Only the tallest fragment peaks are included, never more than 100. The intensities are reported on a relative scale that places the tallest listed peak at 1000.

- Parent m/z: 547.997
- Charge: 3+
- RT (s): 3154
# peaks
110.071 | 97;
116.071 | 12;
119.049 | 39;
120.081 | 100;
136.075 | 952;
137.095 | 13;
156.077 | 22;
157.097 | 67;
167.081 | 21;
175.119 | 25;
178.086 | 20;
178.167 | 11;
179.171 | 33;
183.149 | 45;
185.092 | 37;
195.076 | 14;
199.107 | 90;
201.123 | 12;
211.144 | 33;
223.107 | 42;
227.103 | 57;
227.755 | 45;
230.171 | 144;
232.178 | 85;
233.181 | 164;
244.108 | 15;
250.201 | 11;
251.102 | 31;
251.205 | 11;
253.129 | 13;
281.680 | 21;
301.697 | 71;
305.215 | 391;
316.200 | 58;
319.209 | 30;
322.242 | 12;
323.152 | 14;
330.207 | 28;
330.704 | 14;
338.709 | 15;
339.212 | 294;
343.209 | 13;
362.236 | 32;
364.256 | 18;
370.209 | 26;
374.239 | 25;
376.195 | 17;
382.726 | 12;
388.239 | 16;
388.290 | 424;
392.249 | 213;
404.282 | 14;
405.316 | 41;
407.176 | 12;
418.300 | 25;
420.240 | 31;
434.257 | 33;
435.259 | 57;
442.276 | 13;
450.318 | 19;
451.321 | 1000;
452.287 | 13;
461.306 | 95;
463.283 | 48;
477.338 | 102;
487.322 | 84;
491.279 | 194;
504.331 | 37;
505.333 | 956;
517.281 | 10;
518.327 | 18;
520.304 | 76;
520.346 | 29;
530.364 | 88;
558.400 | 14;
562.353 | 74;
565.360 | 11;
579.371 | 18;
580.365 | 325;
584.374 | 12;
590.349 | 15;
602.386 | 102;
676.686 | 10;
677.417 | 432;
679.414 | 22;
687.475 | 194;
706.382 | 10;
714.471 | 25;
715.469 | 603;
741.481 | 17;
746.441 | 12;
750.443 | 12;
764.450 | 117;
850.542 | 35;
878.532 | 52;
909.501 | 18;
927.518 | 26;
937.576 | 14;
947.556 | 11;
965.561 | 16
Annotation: 451.321 y(1) | 580.365 y(2) | 677.417 y(3) | 339.212 y(3) 2+ | 764.450 y(4) | 382.726 y(4) 2+ | 927.518 y(5) | 392.249 b(1) | 505.333 b(2) | 602.386 b(3) | 715.469 b(4) | 878.532 b(5) | 965.561 b(6) | 562.353 y(2)-H2O | 281.680 y(2)-H2O 2+ | 330.207 y(3)-H2O 2+ | 746.441 y(4)-H2O | 909.501 y(5)-H2O | 487.322 b(2)-H2O | 584.374 b(3)-H2O | 947.556 b(6)-H2O | 364.256 a(1) | 477.338 a(2) | 687.475 a(4) | 850.542 a(5) | 937.576 a(6) | 157.097 internal-SP-CO | 167.081 internal-SP-H2O | 183.149 internal-LP-CO | 185.092 internal-SP | 199.107 internal-PE-CO | 211.144 internal-LP | 223.107 internal-YS-CO | 227.103 internal-PE | 251.102 internal-YS | 136.075 immonium Y | 305.215 whole tag
Putative peptide: (+304.21)-SLPIYSPEK(+304.21) [0.99]
Formula: C64[13C]14H126N12[15N]4O21; Theoretical neutral mass: 1640.9635 Da; Share of listed intensity explained: 71%; Bonds covered: 8 of 8; From protein: Unconventional myosin-Ib (MYO1B, O43795); Location: 60-68; Order not fixed by the main ion series: none

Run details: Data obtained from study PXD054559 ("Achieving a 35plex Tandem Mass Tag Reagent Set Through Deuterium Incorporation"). The sample was prepared from Homo sapiens. Sample details: material: cells. Digested with trypsin. Fragmentation technique: HCD.